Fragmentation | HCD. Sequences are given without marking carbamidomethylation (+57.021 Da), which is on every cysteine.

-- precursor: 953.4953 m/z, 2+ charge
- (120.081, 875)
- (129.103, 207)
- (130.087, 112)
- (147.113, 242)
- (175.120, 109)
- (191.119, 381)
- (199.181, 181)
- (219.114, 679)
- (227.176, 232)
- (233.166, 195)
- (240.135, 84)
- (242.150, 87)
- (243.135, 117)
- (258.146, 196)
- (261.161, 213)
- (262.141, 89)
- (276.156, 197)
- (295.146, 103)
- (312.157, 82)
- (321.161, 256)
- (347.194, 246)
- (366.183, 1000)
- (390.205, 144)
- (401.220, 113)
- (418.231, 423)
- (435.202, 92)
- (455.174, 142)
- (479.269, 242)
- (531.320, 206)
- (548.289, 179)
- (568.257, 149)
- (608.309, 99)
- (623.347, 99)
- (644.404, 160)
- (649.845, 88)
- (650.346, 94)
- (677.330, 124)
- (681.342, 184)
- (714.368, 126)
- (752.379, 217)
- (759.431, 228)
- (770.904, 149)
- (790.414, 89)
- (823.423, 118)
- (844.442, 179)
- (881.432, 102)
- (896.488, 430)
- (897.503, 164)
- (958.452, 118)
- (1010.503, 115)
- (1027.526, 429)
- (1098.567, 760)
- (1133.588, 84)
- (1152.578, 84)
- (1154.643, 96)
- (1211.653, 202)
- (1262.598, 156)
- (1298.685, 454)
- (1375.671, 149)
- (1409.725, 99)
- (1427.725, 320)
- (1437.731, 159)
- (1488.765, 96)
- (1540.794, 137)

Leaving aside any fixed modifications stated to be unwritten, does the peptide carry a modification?
Modifications to report: none.

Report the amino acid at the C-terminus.
Lysine [K].

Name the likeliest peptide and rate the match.
AFFLESIAMHDIIAAEK
Assignment confidence: 0.99

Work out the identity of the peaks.
120.08 → F immonium
129.10 → y1-H2O+
130.09 → y1-NH3+
147.11 → y1+
191.12 → a2+
199.18 → internal II-CO
219.11 → b2+
227.18 → internal II
233.17 → internal FL-CO
243.14 → internal LE
258.15 → y2-H2O+
261.16 → internal FL
276.16 → y2+
295.15 → internal FF
347.19 → y3+
366.18 → b3+
390.21 → internal FLE
418.23 → y4+
455.17 → internal AMHD
479.27 → b4+
531.32 → y5+
608.31 → b5+
644.40 → y6+
649.85 → y12++
650.35 → y12++ iso1
677.33 → b6-H2O+
714.37 → y13++
759.43 → y7+
770.90 → y14++
790.41 → b7-H2O+
844.44 → y15++
896.49 → y8+
1010.50 → b9+
1027.53 → y9+
1098.57 → y10+
1211.65 → y11+
1262.60 → b11+
1298.69 → y12+
1375.67 → b12+
1409.73 → y13-H2O+
1427.73 → y13+
1488.77 → b13+
1540.79 → y14+

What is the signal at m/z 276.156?
m/z 276.156 is due to y2+, that is, the last 2 residues (EK), charge 1+.